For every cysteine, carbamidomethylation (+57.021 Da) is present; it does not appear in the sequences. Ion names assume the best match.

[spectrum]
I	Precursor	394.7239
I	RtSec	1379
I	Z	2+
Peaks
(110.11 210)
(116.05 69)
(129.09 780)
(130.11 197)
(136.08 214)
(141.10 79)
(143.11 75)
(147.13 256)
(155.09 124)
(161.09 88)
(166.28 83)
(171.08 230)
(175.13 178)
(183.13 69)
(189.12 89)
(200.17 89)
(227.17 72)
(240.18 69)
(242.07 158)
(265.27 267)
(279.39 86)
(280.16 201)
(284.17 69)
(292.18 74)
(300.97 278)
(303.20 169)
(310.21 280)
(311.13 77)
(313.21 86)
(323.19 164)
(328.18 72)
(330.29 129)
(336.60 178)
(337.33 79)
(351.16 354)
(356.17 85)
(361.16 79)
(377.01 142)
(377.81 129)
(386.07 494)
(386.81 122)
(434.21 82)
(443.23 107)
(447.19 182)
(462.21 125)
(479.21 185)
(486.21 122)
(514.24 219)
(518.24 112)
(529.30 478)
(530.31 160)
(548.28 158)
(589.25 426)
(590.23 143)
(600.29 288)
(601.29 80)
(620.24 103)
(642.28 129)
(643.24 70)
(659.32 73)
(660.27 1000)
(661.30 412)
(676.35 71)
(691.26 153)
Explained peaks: 110.11 imm(H); 129.09 y1-H2O; 136.08 imm(Y); 147.13 y1; 183.13 b2-NH3; 200.17 b2; 240.18 b5 2+; 292.18 y2-H2O; 310.21 y2; 386.07 p-H2O 2+; 447.19 y3; 462.21 b5-NH3; 479.21 b5; 518.24 y4; 589.25 y5; 590.23 y5 iso1; 642.28 b6; 660.27 y6; 661.30 y6 iso1
Top candidate: KAAAHYK
Estimated probability: 99%
Modified residues: none
Monoisotopic mass: 787.4341 Da
Mass error: -1.0 ppm
Matched intensity: 45%
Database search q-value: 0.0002
Protein's organism: Mus musculus
Order not fixed by the main ion series: none

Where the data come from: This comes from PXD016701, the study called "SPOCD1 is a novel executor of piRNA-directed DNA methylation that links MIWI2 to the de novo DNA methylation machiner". Sample from Mus musculus. Experimental condition: material: foetal testis; time: embryonic day 16.5; genotype: Spocd1 HA-tagged (Spocd1HA/+); treatment: benzonase; extract: anti-HA immunoprecipitation. Protein digestion was performed with trypsin. The instrument was Orbitrap Fusion Lumos, and the fragmentation method was HCD. MS2 resolution: low (0.5 m/z tolerance).